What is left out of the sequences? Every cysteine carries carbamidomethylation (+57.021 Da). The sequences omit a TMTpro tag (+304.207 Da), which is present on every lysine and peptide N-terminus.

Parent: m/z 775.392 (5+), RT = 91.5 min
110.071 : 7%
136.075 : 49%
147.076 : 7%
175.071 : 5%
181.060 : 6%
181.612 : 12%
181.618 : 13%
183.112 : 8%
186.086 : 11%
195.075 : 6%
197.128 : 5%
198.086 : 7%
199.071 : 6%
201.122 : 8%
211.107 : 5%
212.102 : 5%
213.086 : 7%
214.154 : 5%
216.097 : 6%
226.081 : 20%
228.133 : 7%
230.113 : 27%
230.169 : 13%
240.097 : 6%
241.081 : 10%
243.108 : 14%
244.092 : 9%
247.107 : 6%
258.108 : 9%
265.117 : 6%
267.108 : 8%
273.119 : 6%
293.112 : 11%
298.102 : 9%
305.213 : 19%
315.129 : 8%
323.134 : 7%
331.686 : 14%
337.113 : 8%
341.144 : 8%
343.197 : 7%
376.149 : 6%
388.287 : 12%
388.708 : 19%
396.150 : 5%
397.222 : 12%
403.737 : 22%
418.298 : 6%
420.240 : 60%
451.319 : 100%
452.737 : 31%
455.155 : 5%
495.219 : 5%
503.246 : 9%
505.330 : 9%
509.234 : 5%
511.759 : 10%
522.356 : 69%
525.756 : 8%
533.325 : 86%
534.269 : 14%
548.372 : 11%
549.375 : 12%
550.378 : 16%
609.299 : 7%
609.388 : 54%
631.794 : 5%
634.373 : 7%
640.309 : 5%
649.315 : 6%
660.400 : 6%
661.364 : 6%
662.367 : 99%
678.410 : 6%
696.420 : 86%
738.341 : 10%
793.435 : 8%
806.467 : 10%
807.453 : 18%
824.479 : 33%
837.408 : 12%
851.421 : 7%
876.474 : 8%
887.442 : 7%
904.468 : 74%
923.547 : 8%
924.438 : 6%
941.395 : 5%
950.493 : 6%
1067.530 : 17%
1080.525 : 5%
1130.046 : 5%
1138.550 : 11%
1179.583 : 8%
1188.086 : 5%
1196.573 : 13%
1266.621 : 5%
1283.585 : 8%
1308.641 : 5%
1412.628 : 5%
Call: DIENQYETQITQIEHEVSSSGQEVQSSAK
Reliability: near certain, 99%
Could also be: none in contention
Modifications: only the fixed ones; Backbone bonds with an ion: 14 of 28; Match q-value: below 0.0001; Source protein: Keratin, type I cytoskeletal 9 (KRT9, P35527); Location: 340-368; Protein's organism: Homo sapiens; Measured neutral mass: 3871.924 Da; Residues whose order the peaks leave open: N4-Q5, T8-E16, S18-E23
Ion assignments: Imm-H (110.071), Imm-Y (136.075), internal-SS-CO (147.076), internal-SS (175.071), internal-GQ (186.086), internal-QS-H2O (198.086), internal-TQ-H2O (212.102), internal-QS (216.097), internal-EN-H2O (226.081), internal-VQ (228.133), internal-TQ (230.113), internal-QE-H2O (240.097), internal-NQ (243.108), internal-EN (244.092), internal-QE (258.108), internal-YE-CO (265.117), internal-EH (267.108), internal-SGQ (273.119), internal-YE (293.112), whole tag (305.213), internal-GQE (315.129), internal-TQI (343.197), internal-EHE (396.150), y5-H2O++ (403.737), b1+ (420.240), y1+ (451.319), internal-EHEV (495.219), a2+ (505.330), internal-IEHE (509.234), y2+ (522.356), b2+ (533.325), y3+ (609.388), a3+ (634.373), b3+ (662.367), y4-H2O+ (678.410), y4+ (696.420), y5-H2O+ (806.467), y5-NH3+ (807.453), y5+ (824.479), a5+ (876.474), b5-NH3+ (887.442), b5+ (904.468), y6+ (923.547), b6+ (1067.530), b16-NH3++ (1130.046), b16++ (1138.550), b17-NH3++ (1179.583), b17++ (1188.086), b7+ (1196.573)

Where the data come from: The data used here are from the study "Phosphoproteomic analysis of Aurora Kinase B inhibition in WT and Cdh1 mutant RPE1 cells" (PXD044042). Material from Homo sapiens was analysed. The study asks how inhibition of Aurora kinase B with barasertib changes protein phosphorylation in wild-type and Cdh1 mutant RPE1 cells. Conditions were multiplexed with TMT16 labelling, and phosphopeptides were enriched and analysed; both runs hold the pooled labelled mix. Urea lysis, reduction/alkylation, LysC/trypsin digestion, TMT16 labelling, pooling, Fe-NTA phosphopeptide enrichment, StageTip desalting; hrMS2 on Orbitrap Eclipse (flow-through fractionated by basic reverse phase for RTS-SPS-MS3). Peptides were generated by digestion with trypsin. Spectra from Orbitrap Eclipse, fragmentation method HCD.